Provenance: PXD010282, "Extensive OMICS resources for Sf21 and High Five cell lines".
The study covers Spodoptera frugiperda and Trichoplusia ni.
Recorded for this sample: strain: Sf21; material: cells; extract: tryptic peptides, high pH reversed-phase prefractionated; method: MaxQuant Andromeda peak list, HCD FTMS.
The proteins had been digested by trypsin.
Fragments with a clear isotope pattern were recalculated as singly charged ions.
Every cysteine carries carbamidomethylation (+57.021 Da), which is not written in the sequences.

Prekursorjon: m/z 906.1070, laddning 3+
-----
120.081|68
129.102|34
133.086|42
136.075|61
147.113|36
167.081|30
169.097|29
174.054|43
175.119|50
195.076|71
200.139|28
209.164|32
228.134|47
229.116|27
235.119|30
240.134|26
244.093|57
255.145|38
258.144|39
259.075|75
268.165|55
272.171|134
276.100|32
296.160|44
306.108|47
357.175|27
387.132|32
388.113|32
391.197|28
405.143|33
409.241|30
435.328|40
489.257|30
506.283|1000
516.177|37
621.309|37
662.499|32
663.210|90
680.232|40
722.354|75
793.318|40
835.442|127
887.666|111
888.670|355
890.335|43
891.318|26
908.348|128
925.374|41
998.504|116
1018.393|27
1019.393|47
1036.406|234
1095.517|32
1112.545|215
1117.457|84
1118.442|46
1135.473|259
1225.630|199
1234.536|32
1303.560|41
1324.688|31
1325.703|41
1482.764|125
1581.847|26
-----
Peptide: QM(ox)EQM(ox)LDQVVSAVLNYLTDPHPR
Match probability: 0.99
Molecular formula: C116H186N32O39S2; Precursor mass error: -0.2 ppm; Matched intensity: 77%; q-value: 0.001; Observed mass: 2715.299 Da; Stretches of unproven order: Q1-M2, Q4-M5, S11-A12, P20-H21
Fragment assignments:
| m/z | ion |
|---|---|
| 136.08 | immonium Y |
| 175.12 | y1 |
| 200.14 | internal-QV-CO |
| 228.13 | internal-QV |
| 229.12 | internal-LD |
| 235.12 | internal-PH |
| 240.13 | internal-VSA-H2O |
| 244.09 | internal-DQ |
| 255.15 | y2-NH3 |
| 258.14 | internal-VSA |
| 259.08 | b2-NH3 |
| 272.17 | y2 |
| 276.10 | b2 |
| 357.18 | internal-LDQ |
| 387.13 | b3-H2O |
| 388.11 | b3-NH3 |
| 391.20 | internal-LNY |
| 405.14 | b3 |
| 489.26 | y4-NH3 |
| 506.28 | y4 |
| 516.18 | b4-NH3 |
| 621.31 | y5 |
| 663.21 | b5-NH3 |
| 680.23 | b5 |
| 722.35 | y6 |
| 793.32 | b6 |
| 835.44 | y7 |
| 890.34 | b7-H2O |
| 891.32 | b7-NH3 |
| 908.35 | b7 |
| 998.50 | y8 |
| 1018.39 | b8-H2O |
| 1036.41 | b8 |
| 1095.52 | y9-NH3 |
| 1112.55 | y9 |
| 1117.46 | b9-H2O |
| 1118.44 | b9-NH3 |
| 1135.47 | b9 |
| 1225.63 | y10 |
| 1234.54 | b10 |
| 1303.56 | b11-H2O |
| 1324.69 | y11 |
| 1325.70 | y11 13C |
| 1482.76 | y13 |
| 1581.85 | y14 |